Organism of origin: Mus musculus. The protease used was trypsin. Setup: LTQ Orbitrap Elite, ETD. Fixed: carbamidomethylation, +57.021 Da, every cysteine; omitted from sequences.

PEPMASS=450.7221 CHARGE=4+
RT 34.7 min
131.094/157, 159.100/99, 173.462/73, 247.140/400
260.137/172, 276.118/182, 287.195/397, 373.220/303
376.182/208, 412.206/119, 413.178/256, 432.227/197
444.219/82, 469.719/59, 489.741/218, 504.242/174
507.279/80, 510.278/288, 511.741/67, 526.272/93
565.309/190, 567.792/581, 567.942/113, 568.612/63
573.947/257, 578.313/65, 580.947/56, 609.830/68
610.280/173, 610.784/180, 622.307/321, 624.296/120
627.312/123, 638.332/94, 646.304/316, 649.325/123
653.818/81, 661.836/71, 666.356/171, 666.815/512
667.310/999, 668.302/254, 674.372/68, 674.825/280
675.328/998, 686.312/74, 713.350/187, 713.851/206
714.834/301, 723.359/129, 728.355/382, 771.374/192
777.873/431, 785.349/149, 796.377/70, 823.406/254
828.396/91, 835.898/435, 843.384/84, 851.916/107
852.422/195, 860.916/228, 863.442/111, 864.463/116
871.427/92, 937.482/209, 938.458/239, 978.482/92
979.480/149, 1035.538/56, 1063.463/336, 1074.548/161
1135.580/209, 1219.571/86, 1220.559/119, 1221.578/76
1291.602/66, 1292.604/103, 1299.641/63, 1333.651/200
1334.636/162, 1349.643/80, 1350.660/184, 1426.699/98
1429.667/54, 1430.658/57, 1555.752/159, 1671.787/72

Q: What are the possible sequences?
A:
1. QTEQYRDQPQHLEK (secure, 99%)

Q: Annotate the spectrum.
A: 131.094 z1, 247.140 c2, 260.137 z2, 373.220 z3, 376.182 c3, 412.206 c6^2, 432.227 z7^2, 469.719 c7^2, 489.741 z8^2, 504.242 c4, 510.278 z4, 567.792 z9^2, 638.332 z5, 646.304 c10^2, 649.325 z10^2, 667.310 c5, 713.350 z11^2, 713.851 z11^2 M+1, 714.834 c11^2, 771.374 c12^2, 777.873 z12^2, 823.406 c6, 828.396 z13^2, 835.898 c13^2, 863.442 z7, 978.482 z8, 979.480 z8+1, 1135.580 z9+1, 1291.602 c10, 1292.604 c10 M+1, 1426.699 z11+1, 1555.752 z12+1

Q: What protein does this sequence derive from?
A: Pleckstrin homology domain-containing family A member 7 (Plekha7, Q3UIL6), residues 729 to 742.

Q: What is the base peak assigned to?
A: Ion c5 is the peak at m/z 667.310: the first 5 residues (QTEQY), charge 1+.

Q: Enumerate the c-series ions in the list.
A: c2, c3, c4, c5, c6, c7, c10, c11, c12 and c13.